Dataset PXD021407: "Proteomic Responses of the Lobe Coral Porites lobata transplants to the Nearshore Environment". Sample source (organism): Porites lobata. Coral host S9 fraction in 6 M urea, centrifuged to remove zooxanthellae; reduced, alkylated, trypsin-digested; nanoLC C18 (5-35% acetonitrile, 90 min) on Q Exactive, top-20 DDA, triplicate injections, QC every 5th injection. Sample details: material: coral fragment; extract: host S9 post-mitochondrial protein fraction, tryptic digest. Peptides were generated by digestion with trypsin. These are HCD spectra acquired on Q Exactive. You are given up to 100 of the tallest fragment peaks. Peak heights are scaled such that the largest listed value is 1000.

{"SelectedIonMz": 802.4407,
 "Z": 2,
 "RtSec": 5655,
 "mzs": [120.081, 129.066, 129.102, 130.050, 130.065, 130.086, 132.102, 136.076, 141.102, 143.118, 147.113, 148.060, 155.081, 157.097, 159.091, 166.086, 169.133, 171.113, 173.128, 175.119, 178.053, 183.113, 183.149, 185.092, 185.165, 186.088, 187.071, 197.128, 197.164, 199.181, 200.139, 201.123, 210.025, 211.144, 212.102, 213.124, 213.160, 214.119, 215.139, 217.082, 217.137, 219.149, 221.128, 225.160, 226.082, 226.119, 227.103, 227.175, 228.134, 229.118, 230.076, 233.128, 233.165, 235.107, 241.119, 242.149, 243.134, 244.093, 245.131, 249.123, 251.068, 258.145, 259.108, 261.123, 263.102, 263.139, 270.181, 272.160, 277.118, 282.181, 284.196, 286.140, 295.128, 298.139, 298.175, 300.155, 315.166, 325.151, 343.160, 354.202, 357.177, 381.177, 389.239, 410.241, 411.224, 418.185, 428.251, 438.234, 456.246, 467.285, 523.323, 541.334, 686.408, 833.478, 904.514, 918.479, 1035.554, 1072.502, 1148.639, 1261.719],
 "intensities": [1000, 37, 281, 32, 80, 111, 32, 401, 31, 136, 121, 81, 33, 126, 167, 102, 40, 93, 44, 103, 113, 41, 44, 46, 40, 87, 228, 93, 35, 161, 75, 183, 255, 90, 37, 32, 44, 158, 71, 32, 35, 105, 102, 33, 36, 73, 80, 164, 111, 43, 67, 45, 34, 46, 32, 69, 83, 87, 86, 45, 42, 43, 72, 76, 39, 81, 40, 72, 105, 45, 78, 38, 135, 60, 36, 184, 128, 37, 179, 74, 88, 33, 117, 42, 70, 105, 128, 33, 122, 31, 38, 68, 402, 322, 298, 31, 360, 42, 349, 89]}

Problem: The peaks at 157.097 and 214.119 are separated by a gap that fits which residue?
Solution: Difference 57.022, in line with glycine (G) (residue mass 57.021).

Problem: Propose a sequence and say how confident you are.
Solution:
- GVGEILMAFPSILEK, firm

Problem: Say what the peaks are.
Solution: 147.113 (y1) | 389.239 (y3) | 686.408 (y6) | 833.478 (y7) | 904.514 (y8) | 1035.554 (y9) | 1148.639 (y10) | 1261.719 (y11) | 157.097 (b2) | 214.119 (b3) | 343.160 (b4) | 456.246 (b5) | 918.479 (b9) | 130.086 (y1-NH3) | 258.145 (y2-H2O) | 325.151 (b4-H2O) | 438.234 (b5-H2O) | 129.102 (a2) | 315.166 (a4) | 428.251 (a5) | 286.140 (int VGE) | 298.175 (int PSI) | 300.155 (int GEI) | 120.081 (imm. F)

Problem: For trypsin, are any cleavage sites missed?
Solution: No.

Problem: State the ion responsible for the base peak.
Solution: The ion imm. F accounts for m/z 120.081: the immonium ion of phenylalanine.

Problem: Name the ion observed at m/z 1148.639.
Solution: The peak at m/z 1148.639 comes from y10, that is, the last 10 residues (LMAFPSILEK), charge 1+.

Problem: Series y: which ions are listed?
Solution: y1, y3, y6, y7, y8, y9, y10 and y11.